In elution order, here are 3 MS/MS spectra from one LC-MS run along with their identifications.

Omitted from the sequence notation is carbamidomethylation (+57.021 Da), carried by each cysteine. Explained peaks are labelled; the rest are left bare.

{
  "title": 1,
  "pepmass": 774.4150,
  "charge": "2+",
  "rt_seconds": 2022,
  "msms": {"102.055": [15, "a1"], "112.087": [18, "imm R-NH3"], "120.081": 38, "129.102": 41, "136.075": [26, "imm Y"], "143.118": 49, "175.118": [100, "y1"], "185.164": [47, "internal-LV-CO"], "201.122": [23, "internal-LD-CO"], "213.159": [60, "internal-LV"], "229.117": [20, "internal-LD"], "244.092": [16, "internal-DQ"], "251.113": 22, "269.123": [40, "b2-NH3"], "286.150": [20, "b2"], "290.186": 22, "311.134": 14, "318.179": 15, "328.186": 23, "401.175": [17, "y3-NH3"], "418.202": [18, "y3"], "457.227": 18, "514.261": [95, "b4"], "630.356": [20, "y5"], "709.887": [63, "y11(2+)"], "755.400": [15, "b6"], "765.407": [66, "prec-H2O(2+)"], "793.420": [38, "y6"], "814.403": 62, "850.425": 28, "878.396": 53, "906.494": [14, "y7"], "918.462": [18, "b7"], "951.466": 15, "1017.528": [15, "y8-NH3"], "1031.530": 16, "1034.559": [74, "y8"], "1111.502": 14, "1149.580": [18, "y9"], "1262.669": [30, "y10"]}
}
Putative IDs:
#1 ERLDQIYLVNER - 90%
Explained intensity: 67%
Bond coverage: 9 of 11
Observed mass: 1546.815 Da

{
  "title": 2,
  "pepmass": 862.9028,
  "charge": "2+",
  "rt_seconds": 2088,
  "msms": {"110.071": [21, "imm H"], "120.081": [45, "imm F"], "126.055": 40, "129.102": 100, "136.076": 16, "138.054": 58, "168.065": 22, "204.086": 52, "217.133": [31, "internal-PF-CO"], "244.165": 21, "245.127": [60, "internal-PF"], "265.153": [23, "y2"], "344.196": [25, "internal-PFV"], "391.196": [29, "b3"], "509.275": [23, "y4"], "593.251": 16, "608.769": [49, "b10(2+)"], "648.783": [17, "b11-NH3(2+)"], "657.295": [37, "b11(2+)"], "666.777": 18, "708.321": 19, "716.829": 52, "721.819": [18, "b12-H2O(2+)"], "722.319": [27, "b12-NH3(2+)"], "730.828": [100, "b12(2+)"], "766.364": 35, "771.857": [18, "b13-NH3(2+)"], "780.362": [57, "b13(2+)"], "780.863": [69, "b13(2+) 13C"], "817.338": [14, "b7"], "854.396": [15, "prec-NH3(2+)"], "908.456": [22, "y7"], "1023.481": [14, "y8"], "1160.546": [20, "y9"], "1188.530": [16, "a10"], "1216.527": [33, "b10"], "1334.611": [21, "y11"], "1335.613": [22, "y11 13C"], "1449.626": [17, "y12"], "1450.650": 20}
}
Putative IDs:
#1 KFDSSHDRNEPFVF - 99%
Explained intensity: 64%
Bond coverage: 9 of 13
Observed mass: 1723.791 Da

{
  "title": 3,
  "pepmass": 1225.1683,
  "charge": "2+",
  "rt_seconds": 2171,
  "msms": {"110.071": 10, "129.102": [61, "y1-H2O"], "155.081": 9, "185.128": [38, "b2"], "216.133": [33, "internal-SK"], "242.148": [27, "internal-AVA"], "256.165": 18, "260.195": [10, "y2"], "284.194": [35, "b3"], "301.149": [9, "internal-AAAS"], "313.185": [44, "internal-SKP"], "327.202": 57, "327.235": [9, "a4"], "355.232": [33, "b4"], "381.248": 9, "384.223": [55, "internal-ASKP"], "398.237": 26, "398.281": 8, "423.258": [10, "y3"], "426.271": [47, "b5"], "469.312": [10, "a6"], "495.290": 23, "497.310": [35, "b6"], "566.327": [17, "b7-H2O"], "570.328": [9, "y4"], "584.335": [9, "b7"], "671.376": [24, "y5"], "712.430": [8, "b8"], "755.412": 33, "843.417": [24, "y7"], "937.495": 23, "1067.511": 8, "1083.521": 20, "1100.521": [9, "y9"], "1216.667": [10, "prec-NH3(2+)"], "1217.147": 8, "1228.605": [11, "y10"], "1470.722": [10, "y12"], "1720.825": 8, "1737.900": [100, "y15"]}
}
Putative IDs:
#1 IAVAAASKPAVEIKQEGDTFYIK - 99%
Explained intensity: 73%
Bond coverage: 15 of 22
Observed mass: 2448.322 Da

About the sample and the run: The sample analysed here came from Homo sapiens. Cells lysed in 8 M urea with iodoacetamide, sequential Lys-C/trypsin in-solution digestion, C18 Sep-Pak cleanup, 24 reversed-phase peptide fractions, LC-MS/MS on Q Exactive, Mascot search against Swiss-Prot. Sample conditions: run type: fraction series; strain: HCCLM3; material: cells; health: hepatocellular carcinoma; method: Q Exactive, data-dependent LC-MS/MS. How were the ions fragmented? By HCD.